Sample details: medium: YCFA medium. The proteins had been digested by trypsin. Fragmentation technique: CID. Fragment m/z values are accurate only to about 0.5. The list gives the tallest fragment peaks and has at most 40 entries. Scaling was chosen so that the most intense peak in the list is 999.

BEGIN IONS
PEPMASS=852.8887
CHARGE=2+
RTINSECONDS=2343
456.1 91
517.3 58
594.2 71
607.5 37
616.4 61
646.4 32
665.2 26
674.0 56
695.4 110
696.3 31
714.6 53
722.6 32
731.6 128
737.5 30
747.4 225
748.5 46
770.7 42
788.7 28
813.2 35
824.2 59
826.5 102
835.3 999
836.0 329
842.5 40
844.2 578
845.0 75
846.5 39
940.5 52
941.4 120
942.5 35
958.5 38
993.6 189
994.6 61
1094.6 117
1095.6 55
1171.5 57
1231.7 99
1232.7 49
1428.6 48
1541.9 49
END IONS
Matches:
- QDDDHTFVTEEQIK, near certain
Formula: C72H109N19O29; Calculated monoisotopic mass: 1703.7639 Da; Intensity explained: 56%; Bond coverage: 9 of 13; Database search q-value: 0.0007; Protein: Threonine--tRNA ligase (thrS, A0A1M6AUL9); Species: Butyrivibrio fibrisolvens
What each peak is: 456.1 b4-H2O, 517.3 y4, 594.2 b5-NH3, 616.4 y10++, 646.4 y5, 674.0 y11++, 695.4 b6-NH3, 696.3 b6-NH3 iso1, 731.6 y12++, 747.4 y6, 748.5 y6 iso1, 844.2 prec-H2O++, 846.5 y7, 940.5 b8-H2O, 941.4 b8-NH3, 942.5 b8-NH3 iso1, 958.5 b8, 993.6 y8, 994.6 y8 iso1, 1094.6 y9, 1095.6 y9 iso1, 1171.5 b10-NH3, 1231.7 y10, 1232.7 y10 iso1, 1428.6 b12-NH3